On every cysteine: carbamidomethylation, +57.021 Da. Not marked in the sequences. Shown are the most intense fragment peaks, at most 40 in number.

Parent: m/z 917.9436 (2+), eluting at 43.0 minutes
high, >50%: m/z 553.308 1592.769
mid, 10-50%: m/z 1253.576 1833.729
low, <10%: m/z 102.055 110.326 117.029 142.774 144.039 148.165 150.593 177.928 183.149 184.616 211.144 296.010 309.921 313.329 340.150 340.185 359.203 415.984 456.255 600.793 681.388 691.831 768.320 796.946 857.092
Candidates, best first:
1) [Acetyl]-AEPIEGEQEEKPPPSR: probable, 90%
Chemical formula: C78H123N21O30
Calculated monoisotopic mass: 1833.8745 Da
Precursor mass error: -1.0 ppm
Intensity explained: 45%
Bonds covered: 5 of 15
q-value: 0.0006
Stretches of unproven order: A1-P3, E5-K11, P14-R16
Fragment annotation:
y5: 553.308
int PI-CO: 183.149
y4: 456.255
int EPI: 340.185
Imm-E: 102.055
int PI: 211.144
y12++: 691.831
y3: 359.203
b3: 340.150

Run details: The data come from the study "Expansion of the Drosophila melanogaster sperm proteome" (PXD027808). Source organism: Drosophila melanogaster. Recorded for this sample: strain: w1118; material: sperm from seminal vesicles; time: 7 days old; medium: cornmeal medium. The peptides result from digestion with trypsin. Instrument: Q Exactive.